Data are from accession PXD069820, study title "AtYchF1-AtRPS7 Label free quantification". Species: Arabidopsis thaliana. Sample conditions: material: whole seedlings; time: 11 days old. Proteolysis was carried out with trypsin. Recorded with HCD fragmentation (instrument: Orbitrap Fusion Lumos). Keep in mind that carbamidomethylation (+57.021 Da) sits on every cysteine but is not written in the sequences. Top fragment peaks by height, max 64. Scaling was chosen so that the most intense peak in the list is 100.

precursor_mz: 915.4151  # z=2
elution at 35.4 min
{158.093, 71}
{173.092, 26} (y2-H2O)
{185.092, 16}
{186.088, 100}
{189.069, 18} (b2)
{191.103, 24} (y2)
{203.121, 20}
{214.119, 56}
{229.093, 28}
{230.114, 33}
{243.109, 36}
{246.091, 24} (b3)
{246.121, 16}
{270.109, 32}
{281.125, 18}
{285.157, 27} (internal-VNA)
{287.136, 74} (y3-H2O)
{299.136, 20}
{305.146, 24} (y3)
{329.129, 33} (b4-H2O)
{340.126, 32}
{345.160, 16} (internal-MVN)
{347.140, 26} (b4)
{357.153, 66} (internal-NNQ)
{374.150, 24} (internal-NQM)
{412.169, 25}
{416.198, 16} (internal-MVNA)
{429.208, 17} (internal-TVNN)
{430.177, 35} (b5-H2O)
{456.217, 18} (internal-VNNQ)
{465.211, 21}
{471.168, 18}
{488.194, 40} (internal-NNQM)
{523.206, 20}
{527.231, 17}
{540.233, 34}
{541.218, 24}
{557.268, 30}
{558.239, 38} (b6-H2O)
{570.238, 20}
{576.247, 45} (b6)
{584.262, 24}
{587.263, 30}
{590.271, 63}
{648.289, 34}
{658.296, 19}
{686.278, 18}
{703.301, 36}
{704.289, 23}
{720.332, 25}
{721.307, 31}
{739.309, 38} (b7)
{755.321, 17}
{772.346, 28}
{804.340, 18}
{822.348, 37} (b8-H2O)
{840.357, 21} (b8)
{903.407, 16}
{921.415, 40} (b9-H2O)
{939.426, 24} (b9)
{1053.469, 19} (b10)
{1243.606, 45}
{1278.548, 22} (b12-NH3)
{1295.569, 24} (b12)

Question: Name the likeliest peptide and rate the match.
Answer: MGGTTQYTVNNQMVNAT
Certainty: high, 99%
Alternative assignments: none

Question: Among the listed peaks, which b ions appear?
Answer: b2, b3, b4, b6, b7, b8, b9, b10 and b12.

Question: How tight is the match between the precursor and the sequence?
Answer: m/z (calc) = 915.4115; error = +4.0 ppm.